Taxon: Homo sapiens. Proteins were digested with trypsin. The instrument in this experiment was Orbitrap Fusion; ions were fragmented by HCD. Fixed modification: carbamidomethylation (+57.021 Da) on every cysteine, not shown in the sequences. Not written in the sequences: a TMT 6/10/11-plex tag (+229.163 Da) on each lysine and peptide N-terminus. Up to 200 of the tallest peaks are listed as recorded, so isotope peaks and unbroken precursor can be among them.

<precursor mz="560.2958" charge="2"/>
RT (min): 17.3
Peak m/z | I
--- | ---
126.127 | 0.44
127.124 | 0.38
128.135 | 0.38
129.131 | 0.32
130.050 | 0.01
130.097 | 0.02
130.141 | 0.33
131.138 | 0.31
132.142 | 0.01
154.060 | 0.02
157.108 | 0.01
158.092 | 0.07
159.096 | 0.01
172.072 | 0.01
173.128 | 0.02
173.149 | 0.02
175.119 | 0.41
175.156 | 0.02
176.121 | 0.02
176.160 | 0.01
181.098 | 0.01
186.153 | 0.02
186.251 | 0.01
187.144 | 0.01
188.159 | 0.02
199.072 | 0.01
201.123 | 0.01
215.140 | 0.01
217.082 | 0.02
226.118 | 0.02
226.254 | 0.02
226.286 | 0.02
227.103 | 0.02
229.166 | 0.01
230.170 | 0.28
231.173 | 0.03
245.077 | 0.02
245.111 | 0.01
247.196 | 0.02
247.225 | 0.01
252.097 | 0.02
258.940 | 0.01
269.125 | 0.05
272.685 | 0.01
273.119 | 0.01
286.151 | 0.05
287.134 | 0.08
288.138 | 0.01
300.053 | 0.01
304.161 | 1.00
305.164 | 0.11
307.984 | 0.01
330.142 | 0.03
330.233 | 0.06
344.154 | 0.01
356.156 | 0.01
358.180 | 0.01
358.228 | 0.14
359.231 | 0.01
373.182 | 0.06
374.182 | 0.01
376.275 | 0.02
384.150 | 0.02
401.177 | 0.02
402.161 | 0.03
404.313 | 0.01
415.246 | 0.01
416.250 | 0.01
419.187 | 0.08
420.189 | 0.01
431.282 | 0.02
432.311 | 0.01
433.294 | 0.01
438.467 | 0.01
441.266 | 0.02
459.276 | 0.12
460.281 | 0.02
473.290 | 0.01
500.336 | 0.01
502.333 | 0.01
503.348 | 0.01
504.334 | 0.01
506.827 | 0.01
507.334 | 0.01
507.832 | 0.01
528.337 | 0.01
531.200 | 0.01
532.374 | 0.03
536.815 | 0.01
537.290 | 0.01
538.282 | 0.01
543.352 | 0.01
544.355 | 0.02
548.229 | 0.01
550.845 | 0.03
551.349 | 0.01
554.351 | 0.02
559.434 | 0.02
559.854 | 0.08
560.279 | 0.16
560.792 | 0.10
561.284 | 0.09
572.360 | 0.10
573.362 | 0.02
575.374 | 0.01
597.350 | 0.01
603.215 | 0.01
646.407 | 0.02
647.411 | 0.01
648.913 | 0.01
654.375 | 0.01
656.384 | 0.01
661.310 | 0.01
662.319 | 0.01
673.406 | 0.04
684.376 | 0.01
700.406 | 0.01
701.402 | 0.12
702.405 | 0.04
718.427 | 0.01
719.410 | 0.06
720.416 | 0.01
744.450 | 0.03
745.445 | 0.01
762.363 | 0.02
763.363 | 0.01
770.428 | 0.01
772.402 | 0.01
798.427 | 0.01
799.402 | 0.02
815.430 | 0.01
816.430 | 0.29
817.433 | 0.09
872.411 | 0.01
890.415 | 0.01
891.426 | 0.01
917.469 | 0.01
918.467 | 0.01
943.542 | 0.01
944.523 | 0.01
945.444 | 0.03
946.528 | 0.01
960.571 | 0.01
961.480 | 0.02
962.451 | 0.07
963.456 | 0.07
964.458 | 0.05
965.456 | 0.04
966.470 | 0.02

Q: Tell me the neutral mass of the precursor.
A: The m/z less the proton mass (1.00728), all multiplied by 2, is 1118.577 Da.

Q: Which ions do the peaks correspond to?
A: 175.119: y(1)+ +R, 304.161: y(2)+ +E, 419.187: y(3)+ +N[Deamidated], 548.229: y(4)+ +E, 661.310: y(5)+ +L, 762.363: y(6)+ +T, 358.228: b(1)+ +Q, 459.276: b(2)+ +T, 572.360: b(3)+ +L, 701.402: b(4)+ +E, 816.430: b(5)+ +N[Deamidated], 157.108: y(1)-H2O+, 158.092: y(1)-NH3+, 286.151: y(2)-H2O+, 287.134: y(2)-NH3+, 401.177: y(3)-H2O+, 402.161: y(3)-NH3+, 531.200: y(4)-NH3+, 441.266: b(2)-H2O+, 554.351: b(3)-H2O+, 684.376: b(4)-NH3+, 799.402: b(5)-NH3+, 330.233: a(1)+, 431.282: a(2)+, 673.406: a(4)+, 187.144: internal TL-CO, 215.140: internal TL, 217.082: internal EN[Deamidated]-CO, 245.077: internal EN[Deamidated], 230.170: tag ion, 126.127: reporter, 127.124: reporter, 128.135: reporter, 129.131: reporter, 130.141: reporter, 131.138: reporter, 132.142: reporter iso1, 159.096: y(1)-NH3+ iso1, 176.121: y(1)+ iso1, 231.173: tag ion iso1, 288.138: y(2)-NH3+ iso1, 305.164: y(2)+ iso1, 359.231: b(1)+ iso1, 420.189: y(3)+ iso1, 460.281: b(2)+ iso1, 573.362: b(3)+ iso1, 702.405: b(4)+ iso1, 763.363: y(6)+ iso1, 817.433: b(5)+ iso1

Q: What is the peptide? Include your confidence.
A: QTLEN[Deamidated]ER, 0.99

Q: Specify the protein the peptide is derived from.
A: Myosin-9 (MYH9, P35579), residues 1220 to 1226.

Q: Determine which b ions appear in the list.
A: b1, b2, b3, b4 and b5.